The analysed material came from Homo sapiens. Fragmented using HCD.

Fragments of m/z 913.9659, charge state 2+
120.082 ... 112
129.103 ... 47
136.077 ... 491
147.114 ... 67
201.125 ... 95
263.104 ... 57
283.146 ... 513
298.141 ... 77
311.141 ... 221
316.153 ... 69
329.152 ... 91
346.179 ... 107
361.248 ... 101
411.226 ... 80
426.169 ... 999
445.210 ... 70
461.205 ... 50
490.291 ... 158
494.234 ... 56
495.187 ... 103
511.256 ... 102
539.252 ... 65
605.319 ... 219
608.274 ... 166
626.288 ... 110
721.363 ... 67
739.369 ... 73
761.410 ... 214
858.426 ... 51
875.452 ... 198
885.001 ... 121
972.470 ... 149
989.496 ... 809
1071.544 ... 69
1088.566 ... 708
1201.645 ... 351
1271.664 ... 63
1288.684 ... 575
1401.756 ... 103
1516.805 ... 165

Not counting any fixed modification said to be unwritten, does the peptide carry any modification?
No, there is none to report.

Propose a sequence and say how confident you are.
- YFDLSLVNNGVDETLK (confidence 99%)

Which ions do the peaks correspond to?
mz,ion
120.082,F immonium
129.103,y1-H2O
136.077,Y immonium
147.114,y1
201.125,LS internal
263.104,FD internal
283.146,a2
298.141,DLS-H2O internal
311.141,b2
316.153,DLS internal
361.248,y3
426.169,b3
490.291,y4
511.256,a4
539.252,b4
605.319,y5
608.274,b5-H2O
626.288,b5
721.363,b6-H2O
739.369,b6
761.410,y7
858.426,y8-NH3
875.452,y8
972.470,y9-NH3
989.496,y9
1071.544,y10-NH3
1088.566,y10
1201.645,y11
1271.664,y12-NH3
1288.684,y12
1401.756,y13
1516.805,y14

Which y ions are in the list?
y1, y3, y4, y5, y7, y8, y9, y10, y11, y12, y13 and y14.